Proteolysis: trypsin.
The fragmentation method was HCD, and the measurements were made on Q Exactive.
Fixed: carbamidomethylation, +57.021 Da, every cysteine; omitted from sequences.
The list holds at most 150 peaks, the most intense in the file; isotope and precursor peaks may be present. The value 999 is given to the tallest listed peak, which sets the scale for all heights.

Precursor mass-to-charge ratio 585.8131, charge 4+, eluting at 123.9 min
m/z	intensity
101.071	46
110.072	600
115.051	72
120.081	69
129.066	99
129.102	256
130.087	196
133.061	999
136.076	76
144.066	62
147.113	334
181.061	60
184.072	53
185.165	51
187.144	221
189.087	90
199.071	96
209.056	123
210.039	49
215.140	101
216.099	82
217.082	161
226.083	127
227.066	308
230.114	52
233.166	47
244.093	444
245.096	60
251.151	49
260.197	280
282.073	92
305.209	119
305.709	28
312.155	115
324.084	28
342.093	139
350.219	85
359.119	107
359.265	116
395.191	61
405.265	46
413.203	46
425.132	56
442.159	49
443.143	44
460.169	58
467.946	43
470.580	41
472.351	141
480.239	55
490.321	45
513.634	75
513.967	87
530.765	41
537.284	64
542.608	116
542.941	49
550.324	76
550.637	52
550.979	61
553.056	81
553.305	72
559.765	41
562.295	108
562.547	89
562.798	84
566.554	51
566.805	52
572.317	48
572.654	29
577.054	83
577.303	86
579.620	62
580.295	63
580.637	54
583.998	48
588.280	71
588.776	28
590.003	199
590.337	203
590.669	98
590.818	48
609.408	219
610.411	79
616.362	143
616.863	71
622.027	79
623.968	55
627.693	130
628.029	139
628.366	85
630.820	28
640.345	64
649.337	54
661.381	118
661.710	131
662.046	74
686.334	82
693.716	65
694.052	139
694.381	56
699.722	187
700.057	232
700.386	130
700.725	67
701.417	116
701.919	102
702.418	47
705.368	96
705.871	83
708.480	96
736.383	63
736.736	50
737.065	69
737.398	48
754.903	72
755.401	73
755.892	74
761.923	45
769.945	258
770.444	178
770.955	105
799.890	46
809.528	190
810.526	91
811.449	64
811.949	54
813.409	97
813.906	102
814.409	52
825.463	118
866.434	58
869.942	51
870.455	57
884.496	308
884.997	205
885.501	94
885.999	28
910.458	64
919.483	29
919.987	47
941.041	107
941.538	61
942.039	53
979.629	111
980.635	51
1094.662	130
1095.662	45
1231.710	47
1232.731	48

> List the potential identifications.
{"DQDTLTQHGIHDGLTVHLVIK": "99%"}

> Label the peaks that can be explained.
147.113 -> y1; 260.197 -> y2; 359.265 -> y3; 472.351 -> y4; 609.408 -> y5; 305.209 -> y5++; 708.480 -> y6; 809.528 -> y7; 405.265 -> y7++; 979.629 -> y9; 490.321 -> y9++; 1094.662 -> y10; 1231.710 -> y11; 616.362 -> y11++; 701.417 -> y13++; 467.946 -> y13+++; 769.945 -> y14++; 513.634 -> y14+++; 884.496 -> y16++; 590.003 -> y16+++; 941.041 -> y17++; 627.693 -> y17+++; 661.381 -> y18+++; 699.722 -> y19+++; 244.093 -> b2; 359.119 -> b3; 460.169 -> b4; 866.434 -> b16++; 129.102 -> y1-H2O; 130.087 -> y1-NH3; 825.463 -> y15-NH3++; 226.083 -> b2-H2O; 227.066 -> b2-NH3; 342.093 -> b3-NH3; 442.159 -> b4-H2O; 443.143 -> b4-NH3; 216.099 -> a2; 187.144 -> int. TL-CO; 189.087 -> int. DT-CO; 199.071 -> int. DT-H2O; 215.140 -> int. TL; 217.082 -> int. DT; 230.114 -> int. TQ; 251.151 -> int. IH; 350.219 -> int. VHL; 101.071 -> Imm-Q; 110.072 -> Imm-H; 245.096 -> b2 iso1; 305.709 -> y5++ iso1; 513.967 -> y14+++ iso1; 590.337 -> y16+++ iso1; 590.669 -> y16+++ iso2; 610.411 -> y5 iso1; 616.863 -> y11++ iso1; 628.029 -> y17+++ iso1; 628.366 -> y17+++ iso2; 661.710 -> y18+++ iso1; 662.046 -> y18+++ iso2; 700.057 -> y19+++ iso1; 700.386 -> y19+++ iso2; 700.725 -> y19+++ iso3; 701.919 -> y13++ iso1; 702.418 -> y13++ iso2; 770.444 -> y14++ iso1; 810.526 -> y7 iso1; 884.997 -> y16++ iso1; 885.501 -> y16++ iso2; 885.999 -> y16++ iso3; 941.538 -> y17++ iso1; 942.039 -> y17++ iso2; 980.635 -> y9 iso1; 1095.662 -> y10 iso1